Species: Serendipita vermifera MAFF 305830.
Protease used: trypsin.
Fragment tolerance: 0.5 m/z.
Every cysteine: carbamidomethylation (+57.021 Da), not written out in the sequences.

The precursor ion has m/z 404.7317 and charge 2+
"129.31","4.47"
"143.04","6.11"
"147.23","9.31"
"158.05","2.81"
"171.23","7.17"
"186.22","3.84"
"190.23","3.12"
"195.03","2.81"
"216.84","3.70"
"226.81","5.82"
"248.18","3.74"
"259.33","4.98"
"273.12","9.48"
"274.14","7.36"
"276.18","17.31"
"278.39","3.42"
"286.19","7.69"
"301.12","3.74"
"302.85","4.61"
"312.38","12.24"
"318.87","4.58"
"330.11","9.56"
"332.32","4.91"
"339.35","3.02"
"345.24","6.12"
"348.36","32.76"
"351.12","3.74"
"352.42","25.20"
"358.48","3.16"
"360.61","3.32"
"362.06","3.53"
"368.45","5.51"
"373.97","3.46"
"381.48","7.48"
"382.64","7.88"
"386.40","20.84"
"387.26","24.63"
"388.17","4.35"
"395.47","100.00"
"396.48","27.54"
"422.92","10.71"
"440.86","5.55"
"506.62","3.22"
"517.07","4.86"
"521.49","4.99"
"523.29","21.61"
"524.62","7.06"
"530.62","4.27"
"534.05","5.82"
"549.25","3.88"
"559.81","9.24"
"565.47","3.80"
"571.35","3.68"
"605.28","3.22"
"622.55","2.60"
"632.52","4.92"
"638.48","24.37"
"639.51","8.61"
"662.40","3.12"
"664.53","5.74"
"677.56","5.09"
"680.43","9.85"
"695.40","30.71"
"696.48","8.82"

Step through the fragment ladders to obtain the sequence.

Charge 2+ and m/z 404.7317 put the neutral mass of the precursor at 807.449 Da.

Starting from water plus a proton (19.018), the y series reads from the C-terminus:
y1 147.23: +128.21 = K/Q
y? 523.29: +376.06 = residues left unassigned
y? 638.48: +115.19 = D
y? 695.40: +56.92 = G
Step from the last y ion to MH+: 113.06 = L/I

Here is the b series, read from the N-terminus and starting from a proton (1.007):
b2 171.23: +170.22 = a gap (could be A + V, or G + L/I, in either order)
b3 286.19: +114.96 = D
b4 387.26: +101.07 = T
b6 662.40: +275.14 = a gap (could be C(+57.02) + D, or F + K/Q, or K/Q + M(+15.99), in either order)
Step from the last b ion to MH+ less water: 128.05 = K/Q

Result: LGDT<gap 275.14>(K/Q), incomplete where a mass is shown. L = Leu or Ile.

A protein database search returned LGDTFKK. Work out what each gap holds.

275.14 Da is FK, whose residues add up to 275.163.
Total: 807.449 Da calculated, 807.449 Da from the precursor.

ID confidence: 0.98
Identified fragments: 147.23 [y1], 171.23 [b2], 286.19 [b3], 348.36 [y6++], 387.26 [b4], 388.17 [b4 isotope], 395.47 [precursor-H2O++], 523.29 [y4], 638.48 [y5], 639.51 [y5 isotope], 662.40 [b6], 695.40 [y6], 696.48 [y6 isotope]